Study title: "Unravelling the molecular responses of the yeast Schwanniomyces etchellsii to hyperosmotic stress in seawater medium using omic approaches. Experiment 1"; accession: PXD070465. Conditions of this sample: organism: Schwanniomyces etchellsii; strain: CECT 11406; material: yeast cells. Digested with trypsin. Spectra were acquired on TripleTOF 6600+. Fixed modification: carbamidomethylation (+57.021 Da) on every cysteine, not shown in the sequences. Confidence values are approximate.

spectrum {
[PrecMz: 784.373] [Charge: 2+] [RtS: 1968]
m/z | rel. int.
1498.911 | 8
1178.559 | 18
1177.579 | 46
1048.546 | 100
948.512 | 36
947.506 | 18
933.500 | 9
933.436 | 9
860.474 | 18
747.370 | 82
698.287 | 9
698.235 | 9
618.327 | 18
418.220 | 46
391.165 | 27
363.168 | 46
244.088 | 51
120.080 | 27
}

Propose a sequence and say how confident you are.
DAGFETSITDIWGR (confidence 99%)

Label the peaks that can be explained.
120.080 -> Imm-F, 244.088 -> b3, 363.168 -> a4, 391.165 -> b4, 418.220 -> y3, 747.370 -> y6, 860.474 -> y7, 947.506 -> y8, 1048.546 -> y9, 1177.579 -> y10

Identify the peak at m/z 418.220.
The signal at m/z 418.220 corresponds to y3, namely the last 3 residues (WGR), charge 1+.

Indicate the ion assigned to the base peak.
The signal at m/z 1048.546 is annotated y9: the last 9 residues (TSITDIWGR), charge 1+.